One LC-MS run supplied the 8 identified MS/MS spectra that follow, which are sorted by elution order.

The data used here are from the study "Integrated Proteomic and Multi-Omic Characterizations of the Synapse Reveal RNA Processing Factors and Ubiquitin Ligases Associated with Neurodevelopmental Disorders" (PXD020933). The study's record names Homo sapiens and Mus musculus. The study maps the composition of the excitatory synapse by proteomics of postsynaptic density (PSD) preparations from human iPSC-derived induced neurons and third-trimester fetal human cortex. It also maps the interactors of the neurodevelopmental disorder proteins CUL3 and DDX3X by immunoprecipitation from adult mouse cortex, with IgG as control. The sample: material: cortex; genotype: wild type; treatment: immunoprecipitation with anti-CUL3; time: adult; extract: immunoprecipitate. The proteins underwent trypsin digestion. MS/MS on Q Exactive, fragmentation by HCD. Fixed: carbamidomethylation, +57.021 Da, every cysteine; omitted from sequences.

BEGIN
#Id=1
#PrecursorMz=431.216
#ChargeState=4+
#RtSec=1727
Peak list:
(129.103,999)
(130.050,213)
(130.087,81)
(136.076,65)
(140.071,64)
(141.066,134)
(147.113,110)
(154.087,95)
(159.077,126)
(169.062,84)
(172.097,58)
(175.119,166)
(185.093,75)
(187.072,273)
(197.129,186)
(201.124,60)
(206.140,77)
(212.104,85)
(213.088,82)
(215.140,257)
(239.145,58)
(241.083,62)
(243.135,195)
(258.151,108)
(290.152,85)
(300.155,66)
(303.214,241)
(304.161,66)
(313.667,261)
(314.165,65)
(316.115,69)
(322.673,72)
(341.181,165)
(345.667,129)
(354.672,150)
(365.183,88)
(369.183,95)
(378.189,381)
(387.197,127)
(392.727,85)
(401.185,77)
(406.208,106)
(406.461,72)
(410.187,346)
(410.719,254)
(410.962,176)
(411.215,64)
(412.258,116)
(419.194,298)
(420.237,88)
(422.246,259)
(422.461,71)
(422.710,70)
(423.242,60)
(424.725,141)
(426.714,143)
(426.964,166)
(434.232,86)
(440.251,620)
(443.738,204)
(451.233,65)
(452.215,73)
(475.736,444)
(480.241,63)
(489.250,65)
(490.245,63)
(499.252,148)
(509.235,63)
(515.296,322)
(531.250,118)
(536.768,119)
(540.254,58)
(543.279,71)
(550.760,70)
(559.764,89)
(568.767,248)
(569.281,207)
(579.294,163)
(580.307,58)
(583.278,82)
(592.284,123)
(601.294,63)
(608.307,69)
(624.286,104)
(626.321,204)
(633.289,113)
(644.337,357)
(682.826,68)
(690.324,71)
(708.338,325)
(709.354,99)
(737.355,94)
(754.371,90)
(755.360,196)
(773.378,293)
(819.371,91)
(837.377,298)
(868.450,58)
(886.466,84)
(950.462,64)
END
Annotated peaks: 129.103 = y1-H2O | 130.087 = y1-NH3 | 147.113 = y1 | 159.077 = int EG-CO | 169.062 = int EG-H2O | 187.072 = int EG | 212.104 = b2-H2O | 213.088 = b2-NH3 | 215.140 = int EL-CO | 243.135 = int EL | 258.151 = y4-CH4SO(2+) | 290.152 = y4(2+) | 300.155 = int GEL | 303.214 = y2 | 316.115 = int EGE | 322.673 = y5-CH4SO(2+) | 341.181 = b3-NH3 | 345.667 = y5-H2O(2+) | 354.672 = y5(2+) | 387.197 = y6-CH4SO(2+) | 410.187 = y6-H2O(2+) | 419.194 = y6(2+) | 426.714 = p-H2O(4+) | 426.964 = p-NH3(4+) | 434.232 = b8-H2O(2+) | 440.251 = b4-NH3 | 443.738 = y7-CH4SO(2+) | 475.736 = y7(2+) | 515.296 = y4-CH4SO | 531.250 = y8-H2O(2+) | 536.768 = y9-CH4SO(2+) | 540.254 = y8(2+) | 559.764 = y9-H2O(2+) | 568.767 = y9(2+) | 579.294 = y4 | 601.294 = y10-CH4SO(2+) | 624.286 = y10-H2O(2+) | 626.321 = b6-NH3 | 633.289 = y10(2+) | 644.337 = y5-CH4SO | 682.826 = y11(2+) | 690.324 = y5-H2O | 708.338 = y5 | 754.371 = b7-H2O | 755.360 = b7-NH3 | 773.378 = y6-CH4SO | 819.371 = y6-H2O | 837.377 = y6 | 868.450 = b8-NH3 | 886.466 = y7-CH4SO | 950.462 = y7
Top hit: QTKVEGELEEM[+15.9949]ERK
P(correct): 99%
Alternative assignments: none in contention

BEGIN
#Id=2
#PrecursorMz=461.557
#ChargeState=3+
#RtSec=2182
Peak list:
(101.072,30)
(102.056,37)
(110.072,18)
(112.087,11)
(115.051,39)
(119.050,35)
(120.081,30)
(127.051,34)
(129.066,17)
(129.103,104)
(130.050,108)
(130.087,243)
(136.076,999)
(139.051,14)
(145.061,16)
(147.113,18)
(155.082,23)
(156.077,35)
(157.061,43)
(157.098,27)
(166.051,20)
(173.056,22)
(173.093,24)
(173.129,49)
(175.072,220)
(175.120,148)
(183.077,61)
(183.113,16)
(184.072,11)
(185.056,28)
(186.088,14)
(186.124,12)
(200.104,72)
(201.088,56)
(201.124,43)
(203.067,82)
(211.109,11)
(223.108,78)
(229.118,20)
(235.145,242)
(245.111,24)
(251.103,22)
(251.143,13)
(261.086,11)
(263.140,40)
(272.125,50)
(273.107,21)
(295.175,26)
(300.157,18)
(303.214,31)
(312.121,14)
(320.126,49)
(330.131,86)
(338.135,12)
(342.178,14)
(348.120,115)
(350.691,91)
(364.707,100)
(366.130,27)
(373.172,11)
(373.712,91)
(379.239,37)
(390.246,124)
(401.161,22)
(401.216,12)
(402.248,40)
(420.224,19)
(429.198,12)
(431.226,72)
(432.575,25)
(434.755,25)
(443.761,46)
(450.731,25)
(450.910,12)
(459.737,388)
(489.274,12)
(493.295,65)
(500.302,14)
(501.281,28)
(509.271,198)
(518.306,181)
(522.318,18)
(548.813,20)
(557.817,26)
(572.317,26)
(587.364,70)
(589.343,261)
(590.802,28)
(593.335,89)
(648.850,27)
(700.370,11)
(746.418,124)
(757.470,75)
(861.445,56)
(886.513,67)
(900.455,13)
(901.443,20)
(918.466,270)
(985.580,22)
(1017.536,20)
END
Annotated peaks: 112.087 = R-NH3 immonium | 129.103 = int VG-CO | 136.076 = Y immonium | 145.061 = int GD-CO | 157.098 = int VG | 173.056 = int GD | 175.072 = a2 | 175.120 = y1 | 185.056 = b2-H2O | 203.067 = b2 | 303.214 = y2 | 338.135 = a3 | 348.120 = b3-H2O | 364.707 = y6-H2O(2+) | 366.130 = b3 | 373.712 = y6(2+) | 390.246 = y3 | 401.161 = int VGDE | 431.226 = y7(2+) | 450.731 = y8-H2O(2+) | 459.737 = y8(2+) | 509.271 = y9(2+) | 590.802 = y10(2+) | 746.418 = y6 | 861.445 = y7 | 900.455 = y8-H2O | 901.443 = y8-NH3 | 918.466 = y8 | 1017.536 = y9
Top hit: DSYVGDEARSKR
P(correct): 90%
Alternative assignments: none in contention

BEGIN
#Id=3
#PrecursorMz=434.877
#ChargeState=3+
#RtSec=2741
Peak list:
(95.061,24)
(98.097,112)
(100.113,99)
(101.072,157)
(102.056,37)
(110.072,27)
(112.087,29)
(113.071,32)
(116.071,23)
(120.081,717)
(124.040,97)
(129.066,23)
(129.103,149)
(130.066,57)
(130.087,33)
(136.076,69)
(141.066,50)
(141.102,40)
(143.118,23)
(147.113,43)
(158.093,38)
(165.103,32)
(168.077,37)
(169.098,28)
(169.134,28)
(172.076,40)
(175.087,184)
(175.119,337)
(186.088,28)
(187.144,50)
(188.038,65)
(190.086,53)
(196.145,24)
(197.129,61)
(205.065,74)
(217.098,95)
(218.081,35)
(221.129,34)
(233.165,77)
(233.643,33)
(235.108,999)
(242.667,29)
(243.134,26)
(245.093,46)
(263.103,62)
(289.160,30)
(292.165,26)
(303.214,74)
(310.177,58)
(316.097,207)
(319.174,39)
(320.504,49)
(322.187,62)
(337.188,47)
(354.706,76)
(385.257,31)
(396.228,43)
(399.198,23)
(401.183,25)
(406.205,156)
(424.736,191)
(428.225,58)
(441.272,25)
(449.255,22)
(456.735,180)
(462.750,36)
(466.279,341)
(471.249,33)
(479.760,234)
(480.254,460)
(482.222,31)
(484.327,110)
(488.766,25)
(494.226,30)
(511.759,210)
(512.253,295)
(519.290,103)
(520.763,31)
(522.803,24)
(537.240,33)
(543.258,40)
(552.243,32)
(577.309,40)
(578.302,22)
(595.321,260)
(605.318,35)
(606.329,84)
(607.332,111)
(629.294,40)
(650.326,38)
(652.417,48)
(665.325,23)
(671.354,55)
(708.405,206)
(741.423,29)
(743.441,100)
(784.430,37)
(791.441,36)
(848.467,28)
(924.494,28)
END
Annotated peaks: 101.072 = Q immonium | 102.056 = E immonium | 112.087 = R-NH3 immonium | 120.081 = F immonium | 136.076 = Y immonium | 158.093 = y1-NH3 | 175.119 = y1 | 186.088 = int QG | 205.065 = int GM[+15.9949] | 233.643 = y3(2+) | 235.108 = a2 | 243.134 = int LE | 245.093 = b2-H2O | 263.103 = b2 | 289.160 = y4-H2O(2+) | 292.165 = int YK | 303.214 = y2 | 354.706 = y5(2+) | 396.228 = y6-CH4SO(2+) | 424.736 = y7-CH4SO(2+) | 428.225 = y6(2+) | 449.255 = y3-NH3 | 456.735 = y7(2+) | 466.279 = y3 | 488.766 = y8-CH4SO(2+) | 511.759 = y8-H2O(2+) | 512.253 = y8-NH3(2+) | 520.763 = y8(2+) | 577.309 = y4-H2O | 595.321 = y4 | 708.405 = y5 | 791.441 = y6-CH4SO | 848.467 = y7-CH4SO
Top hit: DFQGM[+15.9949]LEYKR
P(correct): 99%
Alternative assignments: none in contention

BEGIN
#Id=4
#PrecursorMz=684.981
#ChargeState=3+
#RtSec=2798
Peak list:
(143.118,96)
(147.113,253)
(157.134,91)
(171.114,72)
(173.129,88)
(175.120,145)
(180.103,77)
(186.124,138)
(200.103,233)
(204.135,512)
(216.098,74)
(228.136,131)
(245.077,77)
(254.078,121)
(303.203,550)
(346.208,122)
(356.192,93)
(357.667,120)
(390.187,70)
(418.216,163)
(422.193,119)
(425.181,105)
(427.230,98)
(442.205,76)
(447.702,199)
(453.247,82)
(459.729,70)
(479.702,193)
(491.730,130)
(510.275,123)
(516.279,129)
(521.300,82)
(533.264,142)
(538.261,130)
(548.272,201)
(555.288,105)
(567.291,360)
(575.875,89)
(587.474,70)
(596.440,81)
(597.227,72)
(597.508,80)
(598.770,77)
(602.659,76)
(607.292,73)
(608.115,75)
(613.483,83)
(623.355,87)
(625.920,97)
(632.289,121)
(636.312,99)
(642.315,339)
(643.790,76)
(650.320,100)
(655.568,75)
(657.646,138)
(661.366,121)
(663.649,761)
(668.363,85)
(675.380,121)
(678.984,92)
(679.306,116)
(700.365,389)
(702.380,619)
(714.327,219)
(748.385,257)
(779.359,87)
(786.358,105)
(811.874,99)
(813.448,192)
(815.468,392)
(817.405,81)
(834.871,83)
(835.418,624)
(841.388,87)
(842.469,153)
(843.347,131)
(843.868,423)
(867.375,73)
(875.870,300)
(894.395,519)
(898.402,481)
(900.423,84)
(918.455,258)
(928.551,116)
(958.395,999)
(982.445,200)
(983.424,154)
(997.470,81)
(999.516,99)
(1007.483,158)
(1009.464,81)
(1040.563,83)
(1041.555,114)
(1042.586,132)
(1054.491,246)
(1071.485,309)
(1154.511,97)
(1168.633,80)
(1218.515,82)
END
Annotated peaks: 147.113 = y1 | 186.124 = y2-H2O | 204.135 = y2 | 303.203 = y3 | 357.667 = b6(2+) | 418.216 = y8(2+) | 422.193 = b7(2+) | 459.729 = y9-CH4SO(2+) | 479.702 = b8(2+) | 491.730 = y9(2+) | 533.264 = y5 | 548.272 = y10(2+) | 567.291 = b5 | 663.649 = p-CH4SO(3+) | 678.984 = p-H2O(3+) | 679.306 = p-NH3(3+) | 714.327 = b6 | 748.385 = y7 | 817.405 = y8-H2O | 835.418 = y8 | 875.870 = b15(2+) | 894.395 = b8-CH4SO | 918.455 = y9-CH4SO | 958.395 = b8 | 982.445 = y9 | 1007.483 = b9-CH4SO | 1071.485 = b9 | 1154.511 = b10-CH4SO | 1218.515 = b10
Top hit: [-17.0265]-QLRADM[+15.9949]EDLM[+15.9949]SSKDDVGK
P(correct): 99%
Alternative assignments: none in contention
Likely also present: GAAQNIIPASTGAAK (2+), giving 200.103 = b3 | 346.208 = y4 | 442.205 = b5 | 555.288 = b6 | 702.380 = y8 | 815.468 = y9 | 928.551 = y10 | 1042.586 = y11

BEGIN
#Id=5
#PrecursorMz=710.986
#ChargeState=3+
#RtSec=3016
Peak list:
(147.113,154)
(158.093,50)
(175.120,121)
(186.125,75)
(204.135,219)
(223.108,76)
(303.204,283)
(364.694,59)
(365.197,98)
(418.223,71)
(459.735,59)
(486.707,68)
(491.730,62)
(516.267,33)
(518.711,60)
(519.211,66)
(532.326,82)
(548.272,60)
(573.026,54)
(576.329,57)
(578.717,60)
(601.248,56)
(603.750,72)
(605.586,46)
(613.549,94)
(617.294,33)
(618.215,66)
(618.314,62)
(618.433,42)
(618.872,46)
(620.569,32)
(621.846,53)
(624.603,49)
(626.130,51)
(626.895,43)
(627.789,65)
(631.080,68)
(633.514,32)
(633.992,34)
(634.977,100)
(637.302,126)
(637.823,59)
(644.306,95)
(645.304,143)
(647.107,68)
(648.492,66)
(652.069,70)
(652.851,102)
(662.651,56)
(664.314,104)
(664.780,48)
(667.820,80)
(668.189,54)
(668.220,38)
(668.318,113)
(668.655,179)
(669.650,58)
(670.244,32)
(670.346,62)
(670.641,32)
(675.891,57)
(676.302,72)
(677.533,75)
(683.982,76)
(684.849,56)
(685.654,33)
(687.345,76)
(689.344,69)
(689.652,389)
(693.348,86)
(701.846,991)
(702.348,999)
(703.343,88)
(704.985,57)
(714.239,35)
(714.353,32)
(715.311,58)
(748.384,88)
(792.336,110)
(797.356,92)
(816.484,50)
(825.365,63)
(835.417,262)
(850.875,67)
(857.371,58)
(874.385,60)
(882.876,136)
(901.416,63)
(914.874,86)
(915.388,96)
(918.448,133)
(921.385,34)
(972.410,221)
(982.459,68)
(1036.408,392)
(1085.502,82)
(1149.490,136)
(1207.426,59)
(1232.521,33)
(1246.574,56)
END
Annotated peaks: 147.113 = y1 | 186.125 = y2-H2O | 204.135 = y2 | 303.204 = y3 | 459.735 = y9-CH4SO(2+) | 491.730 = y9(2+) | 518.711 = b8(2+) | 519.211 = b8(2+)+i | 548.272 = y10(2+) | 645.304 = b5 | 689.652 = p-CH4SO(3+) | 704.985 = p-H2O(3+) | 748.384 = y7 | 792.336 = b6 | 835.417 = y8 | 914.874 = b15(2+) | 921.385 = b7 | 972.410 = b8-CH4SO | 982.459 = y9 | 1036.408 = b8 | 1149.490 = b9 | 1232.521 = b10-CH4SO
Top hit: [-17.0265]-QFRTEM[+15.9949]EDLM[+15.9949]SSKDDVGK
P(correct): 99%
Alternative assignments: none in contention

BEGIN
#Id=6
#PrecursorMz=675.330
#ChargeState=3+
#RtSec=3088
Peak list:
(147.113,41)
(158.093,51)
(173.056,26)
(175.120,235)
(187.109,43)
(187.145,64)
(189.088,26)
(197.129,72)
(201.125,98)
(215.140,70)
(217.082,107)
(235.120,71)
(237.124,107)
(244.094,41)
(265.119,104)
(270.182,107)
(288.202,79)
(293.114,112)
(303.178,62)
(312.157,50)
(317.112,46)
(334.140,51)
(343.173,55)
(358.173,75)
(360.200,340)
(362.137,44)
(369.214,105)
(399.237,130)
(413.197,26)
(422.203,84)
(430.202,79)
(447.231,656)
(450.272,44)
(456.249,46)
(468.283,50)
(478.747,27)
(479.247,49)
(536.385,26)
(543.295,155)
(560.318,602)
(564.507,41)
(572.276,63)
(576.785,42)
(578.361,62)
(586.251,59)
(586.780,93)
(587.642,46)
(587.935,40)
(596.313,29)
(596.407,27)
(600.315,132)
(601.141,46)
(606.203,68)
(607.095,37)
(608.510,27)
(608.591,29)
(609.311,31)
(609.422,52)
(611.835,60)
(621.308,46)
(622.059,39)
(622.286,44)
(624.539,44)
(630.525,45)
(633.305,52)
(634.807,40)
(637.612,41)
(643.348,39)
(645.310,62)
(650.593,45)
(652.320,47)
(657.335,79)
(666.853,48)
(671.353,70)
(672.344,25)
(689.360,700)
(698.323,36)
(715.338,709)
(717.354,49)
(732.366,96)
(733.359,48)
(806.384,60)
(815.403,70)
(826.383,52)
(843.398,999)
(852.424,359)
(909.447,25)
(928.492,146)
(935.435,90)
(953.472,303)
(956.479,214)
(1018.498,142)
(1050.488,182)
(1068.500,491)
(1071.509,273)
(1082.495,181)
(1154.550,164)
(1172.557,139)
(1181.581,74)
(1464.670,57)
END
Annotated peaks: 158.093 = y1-NH3 | 173.056 = int GD | 175.120 = y1 | 189.088 = int DT-CO | 201.125 = int LS | 217.082 = int DT | 237.124 = int TY-CO | 244.094 = int DQ | 265.119 = int TY | 293.114 = int YE | 303.178 = y3 | 317.112 = int GSGD | 343.173 = y4-NH3 | 358.173 = b7(2+) | 360.200 = y4 | 399.237 = b3 | 413.197 = b8-H2O(2+) | 422.203 = b8(2+) | 430.202 = y5-NH3 | 447.231 = y5 | 478.747 = b9(2+) | 543.295 = b5 | 560.318 = y6 | 586.780 = b11(2+) | 600.315 = b6 | 671.353 = y7-H2O | 689.360 = y7 | 715.338 = b7 | 815.403 = a8 | 843.398 = b8 | 852.424 = y8 | 928.492 = a9 | 953.472 = y9 | 956.479 = b9 | 1050.488 = y10-H2O | 1068.500 = y10 | 1071.509 = b10 | 1154.550 = b11-H2O | 1172.557 = b11 | 1181.581 = y11 | 1464.670 = b13
Top hit: RIEGSGDQIDTYELSGGAR
P(correct): 99%
Alternative assignments: none in contention

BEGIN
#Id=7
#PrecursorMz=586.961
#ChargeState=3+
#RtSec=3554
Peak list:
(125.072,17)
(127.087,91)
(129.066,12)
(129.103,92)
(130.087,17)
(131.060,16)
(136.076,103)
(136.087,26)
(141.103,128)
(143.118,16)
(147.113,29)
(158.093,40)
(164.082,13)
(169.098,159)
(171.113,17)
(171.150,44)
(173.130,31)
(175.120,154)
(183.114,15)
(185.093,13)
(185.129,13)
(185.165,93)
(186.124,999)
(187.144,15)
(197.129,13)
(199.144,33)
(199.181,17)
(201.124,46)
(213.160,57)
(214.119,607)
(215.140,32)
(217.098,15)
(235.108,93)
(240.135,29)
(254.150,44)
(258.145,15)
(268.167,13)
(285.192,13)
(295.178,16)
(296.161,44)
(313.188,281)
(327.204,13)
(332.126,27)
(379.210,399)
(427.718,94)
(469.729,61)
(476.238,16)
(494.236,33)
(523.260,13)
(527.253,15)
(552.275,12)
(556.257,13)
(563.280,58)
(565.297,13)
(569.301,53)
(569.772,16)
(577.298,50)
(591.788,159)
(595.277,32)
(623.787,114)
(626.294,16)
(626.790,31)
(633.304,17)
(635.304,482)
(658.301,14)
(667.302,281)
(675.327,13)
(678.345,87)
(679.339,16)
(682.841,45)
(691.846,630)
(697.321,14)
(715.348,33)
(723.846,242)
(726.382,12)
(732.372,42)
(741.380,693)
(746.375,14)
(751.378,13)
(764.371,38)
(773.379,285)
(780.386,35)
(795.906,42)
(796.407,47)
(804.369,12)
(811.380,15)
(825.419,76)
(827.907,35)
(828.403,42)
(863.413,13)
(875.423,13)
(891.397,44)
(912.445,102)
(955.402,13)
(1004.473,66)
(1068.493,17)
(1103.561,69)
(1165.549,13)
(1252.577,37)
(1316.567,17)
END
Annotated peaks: 158.093 = y1-NH3 | 171.150 = int VV-CO | 173.130 = int LS-CO | 175.120 = y1 | 183.114 = int LS-H2O | 185.165 = int VL-CO | 186.124 = a2 | 199.144 = int VV | 201.124 = int LS | 213.160 = int VL | 214.119 = b2 | 240.135 = int LSG-H2O | 258.145 = int LSG | 285.192 = a3 | 295.178 = b3-H2O | 296.161 = b3-NH3 | 313.188 = b3 | 379.210 = y3 | 494.236 = y4 | 563.280 = y10-CH4SO(2+) | 591.788 = y11-CH4SO(2+) | 595.277 = y10(2+) | 623.787 = y11(2+) | 635.304 = y12-CH4SO(2+) | 658.301 = y12-H2O(2+) | 667.302 = y12(2+) | 691.846 = y13-CH4SO(2+) | 723.846 = y13(2+) | 741.380 = y14-CH4SO(2+) | 764.371 = b14(2+) | 773.379 = y14(2+) | 780.386 = y6-NH3 | 1316.567 = y12-NH3
Top hit: NVVLSGGSTM[+15.9949]FRDFGR
P(correct): 99%
Alternative assignments: none in contention

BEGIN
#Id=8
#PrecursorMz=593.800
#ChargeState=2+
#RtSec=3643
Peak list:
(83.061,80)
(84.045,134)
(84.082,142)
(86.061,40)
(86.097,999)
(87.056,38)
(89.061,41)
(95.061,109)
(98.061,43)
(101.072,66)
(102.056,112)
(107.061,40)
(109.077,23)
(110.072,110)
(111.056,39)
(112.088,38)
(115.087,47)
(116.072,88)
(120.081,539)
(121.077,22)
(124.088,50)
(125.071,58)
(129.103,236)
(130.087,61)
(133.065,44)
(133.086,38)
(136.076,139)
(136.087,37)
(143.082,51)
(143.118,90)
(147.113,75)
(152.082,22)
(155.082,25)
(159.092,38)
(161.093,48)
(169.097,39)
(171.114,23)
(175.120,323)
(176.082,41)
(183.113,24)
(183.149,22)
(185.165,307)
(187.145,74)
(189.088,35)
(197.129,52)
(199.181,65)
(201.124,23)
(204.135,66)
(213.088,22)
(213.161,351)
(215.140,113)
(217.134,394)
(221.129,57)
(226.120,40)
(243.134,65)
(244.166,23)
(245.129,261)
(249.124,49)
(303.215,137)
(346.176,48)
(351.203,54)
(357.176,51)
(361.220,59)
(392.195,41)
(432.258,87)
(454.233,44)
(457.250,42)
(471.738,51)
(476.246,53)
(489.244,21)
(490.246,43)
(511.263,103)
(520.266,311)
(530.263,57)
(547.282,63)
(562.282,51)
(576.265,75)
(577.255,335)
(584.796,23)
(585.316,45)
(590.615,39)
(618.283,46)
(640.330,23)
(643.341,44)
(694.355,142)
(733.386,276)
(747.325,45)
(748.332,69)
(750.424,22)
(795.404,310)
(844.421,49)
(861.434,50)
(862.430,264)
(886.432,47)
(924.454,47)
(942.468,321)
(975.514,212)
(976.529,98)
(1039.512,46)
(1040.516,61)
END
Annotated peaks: 84.045 = E-H2O immonium | 84.082 = K-NH3 immonium | 102.056 = E immonium | 112.088 = R-NH3 immonium | 120.081 = F immonium | 175.120 = y1 | 217.134 = a2 | 245.129 = b2 | 303.215 = y2 | 346.176 = int PFT | 392.195 = b3 | 432.258 = y3 | 471.738 = y7(2+) | 511.263 = y8-H2O(2+) | 520.266 = y8(2+) | 530.263 = y4-NH3 | 547.282 = y4 | 584.796 = p-H2O(2+) | 694.355 = y5 | 795.404 = y6 | 924.454 = y7-H2O | 942.468 = y7 | 1039.512 = y8
Top hit: FPFTFDEKR
P(correct): 99%
Alternative assignments: none in contention